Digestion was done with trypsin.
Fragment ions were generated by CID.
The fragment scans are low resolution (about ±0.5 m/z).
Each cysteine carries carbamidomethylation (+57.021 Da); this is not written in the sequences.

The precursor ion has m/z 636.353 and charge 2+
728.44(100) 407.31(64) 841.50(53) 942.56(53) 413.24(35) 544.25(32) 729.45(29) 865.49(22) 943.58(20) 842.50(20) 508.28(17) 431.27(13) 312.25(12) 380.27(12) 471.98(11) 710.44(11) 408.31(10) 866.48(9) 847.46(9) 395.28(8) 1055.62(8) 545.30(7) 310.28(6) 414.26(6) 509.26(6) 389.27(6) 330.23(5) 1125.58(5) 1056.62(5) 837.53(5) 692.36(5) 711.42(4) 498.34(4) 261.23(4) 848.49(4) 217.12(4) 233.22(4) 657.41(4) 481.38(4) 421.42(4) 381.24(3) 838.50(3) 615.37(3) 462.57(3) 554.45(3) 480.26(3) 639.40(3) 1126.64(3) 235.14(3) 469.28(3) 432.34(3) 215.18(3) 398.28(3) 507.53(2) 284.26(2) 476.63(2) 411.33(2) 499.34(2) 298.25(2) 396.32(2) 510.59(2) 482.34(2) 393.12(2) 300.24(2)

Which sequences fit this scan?
- DTLTILAHPYK	0.99

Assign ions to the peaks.
y6	728.44
y3	407.31
y7	841.50
y8	942.56
b4-H2O	413.24
y4 or b5	544.25
y6 13C	729.45
b8	865.49
y8 13C	943.58
y7 13C	842.50
b4	431.27
b3-H2O	312.25
y8(2+)	471.98
b7-H2O	710.44
y3 13C	408.31
b8 13C	866.48
b8-H2O	847.46
y9	1055.62
y2	310.28
b4-H2O 13C	414.26
y3-H2O	389.27
b3	330.23
b10	1125.58
y9 13C	1056.62
a8	837.53
b8-H2O 13C	848.49
b2	217.12
b6	657.41
y7(2+)	421.42
y5	615.37
b6-H2O	639.40
b10 13C	1126.64
b4 13C	432.34